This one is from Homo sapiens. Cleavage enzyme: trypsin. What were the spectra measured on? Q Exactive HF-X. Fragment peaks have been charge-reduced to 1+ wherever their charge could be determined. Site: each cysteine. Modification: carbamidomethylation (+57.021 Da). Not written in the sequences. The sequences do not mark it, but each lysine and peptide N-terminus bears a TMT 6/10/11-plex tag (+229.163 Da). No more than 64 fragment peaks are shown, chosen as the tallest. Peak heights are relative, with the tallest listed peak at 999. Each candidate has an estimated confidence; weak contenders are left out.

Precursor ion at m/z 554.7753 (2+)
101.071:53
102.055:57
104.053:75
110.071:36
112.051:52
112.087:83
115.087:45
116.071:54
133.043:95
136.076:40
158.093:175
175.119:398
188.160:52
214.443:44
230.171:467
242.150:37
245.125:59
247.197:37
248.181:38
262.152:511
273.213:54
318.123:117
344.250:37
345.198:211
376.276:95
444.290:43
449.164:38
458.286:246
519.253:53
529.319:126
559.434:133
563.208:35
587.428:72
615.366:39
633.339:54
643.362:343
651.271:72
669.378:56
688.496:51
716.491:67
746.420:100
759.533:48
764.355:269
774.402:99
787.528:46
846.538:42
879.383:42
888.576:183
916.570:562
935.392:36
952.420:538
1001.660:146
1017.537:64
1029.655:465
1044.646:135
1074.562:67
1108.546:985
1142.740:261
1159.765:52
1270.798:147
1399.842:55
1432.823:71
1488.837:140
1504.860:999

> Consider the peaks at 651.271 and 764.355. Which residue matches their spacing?
Here the gap is 113.084, a match for leucine or isoleucine (L/I) with its residue mass of 113.084.

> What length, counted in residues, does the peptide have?
7 residues in total.

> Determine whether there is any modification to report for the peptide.
Yep: deamidation on N1.

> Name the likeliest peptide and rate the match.
N(deam)IANMCR (99%)

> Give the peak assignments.
imm(M) 104.053; imm(R-NH3) 112.087; imm(C(cam)) 133.043; y1-NH3+ 158.093; y1+ 175.119; intact tag 230.171; y2-NH3+ 318.123; b1+ 345.198; y3-NH3+ 449.164; b2+ 458.286; b3+ 529.319; y4-NH3+ 563.208; a4+ 615.366; b4+ 643.362; y5+ 651.271; y6+ 764.355; b5+ 774.402; precursor+ 1108.546

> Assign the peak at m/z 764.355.
The peak at m/z 764.355 is the ion y6+, which here means the last 6 residues (IANMCR), charge 1+.

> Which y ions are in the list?
y1, y5 and y6.

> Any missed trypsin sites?
No site was missed.

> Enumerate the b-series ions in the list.
b1, b2, b3, b4 and b5.